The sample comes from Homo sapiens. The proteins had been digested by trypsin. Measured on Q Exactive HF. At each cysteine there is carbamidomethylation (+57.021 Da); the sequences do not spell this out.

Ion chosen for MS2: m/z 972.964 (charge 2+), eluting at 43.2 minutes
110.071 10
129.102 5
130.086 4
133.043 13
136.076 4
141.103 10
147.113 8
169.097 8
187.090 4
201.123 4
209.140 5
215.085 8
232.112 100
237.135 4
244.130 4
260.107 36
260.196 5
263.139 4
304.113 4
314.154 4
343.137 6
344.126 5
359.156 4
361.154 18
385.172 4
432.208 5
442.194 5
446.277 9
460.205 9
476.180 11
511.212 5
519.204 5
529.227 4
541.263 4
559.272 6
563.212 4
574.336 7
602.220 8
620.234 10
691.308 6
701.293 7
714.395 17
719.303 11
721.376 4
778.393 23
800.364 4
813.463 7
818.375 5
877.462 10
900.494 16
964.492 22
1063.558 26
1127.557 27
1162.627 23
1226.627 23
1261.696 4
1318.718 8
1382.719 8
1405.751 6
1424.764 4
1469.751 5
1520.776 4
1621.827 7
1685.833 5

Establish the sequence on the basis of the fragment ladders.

At charge 2+, a precursor m/z of 972.964 gives a neutral mass of 1943.913 Da.

Reading from the C-terminal end, the y series starts at water plus a proton (19.018):
y1 147.113: +128.095 = K
y2 260.196: +113.083 = L/I
y3 446.277: +186.081 = W
y4 574.336: +128.059 = Q
y5 721.376: +147.040 = M(+15.99)
y6 778.393: +57.017 = G
y7 877.462: +99.069 = V
y8 964.492: +87.030 = S
y9 1127.557: +163.065 = Y
y10 1226.627: +99.070 = V
y? 1382.719: +156.092 = tentatively R, or G + V, order unknown
y? 1469.751: +87.032 = S
y? 1685.833: +216.082 = tentatively D + T, or E + S, order unknown
Beyond the last y ion, up to the whole peptide (MH+): 259.09 = tentatively C(+57.02) + V, or M + Q, order unknown

b ladder as read from the N-terminus, with a proton (1.007) as the base:
b2 260.107: +259.100 = tentatively C(+57.02) + V, or M + Q, order unknown
b3 361.154: +101.047 = T
b4 476.180: +115.026 = D
b5 563.212: +87.032 = S
b6 620.234: +57.022 = G
b7 719.303: +99.069 = V
b8 818.375: +99.072 = V

These singly charged ions give only part of the sequence: [259.100 Da]TDSGVVYSVGM[Oxidation]QWLK. Read L as L or I.

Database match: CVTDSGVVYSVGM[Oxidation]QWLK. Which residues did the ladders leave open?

259.100 = C[Carbamidomethyl]V (calculated 259.099)
Peptide mass: 1943.912 Da (calculated).

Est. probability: 99%
Fragment assignments: 129.102: y1-H2O | 130.086: y1-NH3 | 133.043: a1 | 136.076: Imm-Y | 147.113: y1 | 201.123: int. VT | 232.112: a2 | 244.130: int. SGV | 260.107: b2 | 260.196: y2 | 263.139: int. VY | 304.113: int. TDS | 359.156: int. DSGV | 361.154: b3 | 446.277: y3 | 476.180: b4 | 519.204: int. GM[Oxidation]QW | 563.212: b5 | 574.336: y4 | 602.220: b6-H2O | 620.234: b6 | 691.308: a7 | 701.293: b7-H2O | 714.395: y6-CH4SO | 719.303: b7 | 721.376: y5 | 778.393: y6 | 800.364: b8-H2O | 813.463: y7-CH4SO | 818.375: b8 | 877.462: y7 | 900.494: y8-CH4SO | 964.492: y8 | 1063.558: y9-CH4SO | 1127.557: y9 | 1162.627: y10-CH4SO | 1226.627: y10 | 1261.696: y11-CH4SO | 1318.718: y12-CH4SO | 1382.719: y12 | 1405.751: y13-CH4SO | 1469.751: y13 | 1520.776: y14-CH4SO | 1621.827: y15-CH4SO | 1685.833: y15